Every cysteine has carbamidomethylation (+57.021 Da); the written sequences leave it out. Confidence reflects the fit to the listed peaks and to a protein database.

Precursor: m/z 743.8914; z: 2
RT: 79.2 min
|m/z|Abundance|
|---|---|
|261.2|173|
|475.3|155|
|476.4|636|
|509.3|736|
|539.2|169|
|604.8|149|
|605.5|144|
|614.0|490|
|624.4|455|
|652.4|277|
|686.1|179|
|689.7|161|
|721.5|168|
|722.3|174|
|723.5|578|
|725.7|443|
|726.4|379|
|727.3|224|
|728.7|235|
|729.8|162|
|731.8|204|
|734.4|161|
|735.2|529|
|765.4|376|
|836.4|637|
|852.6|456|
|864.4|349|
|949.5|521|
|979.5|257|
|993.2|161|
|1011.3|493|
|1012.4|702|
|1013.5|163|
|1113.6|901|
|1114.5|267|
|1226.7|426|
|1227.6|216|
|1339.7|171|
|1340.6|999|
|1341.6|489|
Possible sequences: {"IFITCSCEPLIK[+6.0201]": "very strong"}
PTMs: a heavy SILAC label on K12
Molecular formula: C60[13C]6H109N15O19S2
Calculated mass: 1485.7667 Da
Error: +1.0 ppm
Bond coverage: 7 of 11
Protein match: Dol-P-Glc:Glc(2)Man(9)GlcNAc(2)-PP-Dol alpha-1,2-glucosyltransferase (DIE2, P50076)
Position in protein: 458-469
Fragment matches:
261.2  b2
475.3  b4
476.4  y4
604.8  y10-H2O++
605.5  y5
614.0  y10++
722.3  b6
735.2  parent-H2O++
765.4  y6
852.6  y7
864.4  b7-H2O
1011.3  b8
1012.4  y8
1013.5  y8 isotope
1113.6  y9
1114.5  y9 isotope
1226.7  y10
1227.6  y10 isotope

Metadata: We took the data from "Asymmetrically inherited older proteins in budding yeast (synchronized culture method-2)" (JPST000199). The sample was sourced from Saccharomyces cerevisiae. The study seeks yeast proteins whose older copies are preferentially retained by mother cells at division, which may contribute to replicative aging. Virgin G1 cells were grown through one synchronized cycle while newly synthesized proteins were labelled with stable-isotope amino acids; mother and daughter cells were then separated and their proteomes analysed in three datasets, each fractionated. Enzymatic digestion was performed using trypsin. Data were collected on LTQ Orbitrap. Fragments were measured at unit resolution, so match them within 0.5 m/z.